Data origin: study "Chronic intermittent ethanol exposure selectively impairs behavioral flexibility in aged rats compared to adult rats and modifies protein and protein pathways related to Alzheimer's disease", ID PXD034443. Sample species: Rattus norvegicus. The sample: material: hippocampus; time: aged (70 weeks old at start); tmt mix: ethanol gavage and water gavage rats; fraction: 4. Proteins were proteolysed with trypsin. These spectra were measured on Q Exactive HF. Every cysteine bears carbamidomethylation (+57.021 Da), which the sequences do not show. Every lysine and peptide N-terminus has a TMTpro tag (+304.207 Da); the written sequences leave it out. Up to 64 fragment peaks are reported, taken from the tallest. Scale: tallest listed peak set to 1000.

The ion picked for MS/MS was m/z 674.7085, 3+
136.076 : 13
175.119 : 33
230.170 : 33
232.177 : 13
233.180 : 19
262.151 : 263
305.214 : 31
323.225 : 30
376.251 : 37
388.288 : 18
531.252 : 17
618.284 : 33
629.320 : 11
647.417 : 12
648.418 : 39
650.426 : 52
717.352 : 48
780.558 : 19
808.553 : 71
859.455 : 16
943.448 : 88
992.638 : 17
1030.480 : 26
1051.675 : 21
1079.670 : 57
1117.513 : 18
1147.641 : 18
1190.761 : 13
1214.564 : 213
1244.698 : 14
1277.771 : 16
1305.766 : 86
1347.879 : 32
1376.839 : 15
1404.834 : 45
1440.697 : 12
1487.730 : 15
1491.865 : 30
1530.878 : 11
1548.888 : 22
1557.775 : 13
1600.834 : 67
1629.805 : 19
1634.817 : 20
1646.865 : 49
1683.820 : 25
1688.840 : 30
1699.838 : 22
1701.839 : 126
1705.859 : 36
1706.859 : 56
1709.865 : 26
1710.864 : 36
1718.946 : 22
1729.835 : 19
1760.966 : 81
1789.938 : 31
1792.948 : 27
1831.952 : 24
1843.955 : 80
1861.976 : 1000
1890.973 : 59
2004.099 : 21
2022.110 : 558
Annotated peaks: y1 +R = 175.119, y2 +S = 262.151, y5 +GPD = 531.252, y6 +S = 618.284, y7 +V = 717.352, y9 +PE = 943.448, y10 +S = 1030.480, y11 +S = 1117.513, y12 +P = 1214.564, y13 +K = 1646.865, b1 +A = 376.251, b2 +K = 808.553, b4 +PS = 992.638, b5 +S = 1079.670, b7 +PE = 1305.766, b8 +V = 1404.834, b9 +S = 1491.865, b10 +G = 1548.888, b12 +PD = 1760.966, b10-H2O = 1530.878, a2 = 780.558, a5 = 1051.675, a7 = 1277.771, a8 = 1376.839, prec = 2022.110, intact tag = 305.214
Proposed peptide: AKPSSPEVSGPDSR
Match confidence: very strong, 99%
Chemical formula: C74[13C]14H146N20[15N]4O29; Calculated monoisotopic mass: 2021.1039 Da; Precursor mass error: -0.1 ppm; Intensity explained: 47%; Cleavages seen: 11 of 13; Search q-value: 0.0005; Observed mass: 2021.104 Da; Cleavage: one end was not made by the enzyme; Residues the ladder does not order: P6-E7, P11-D12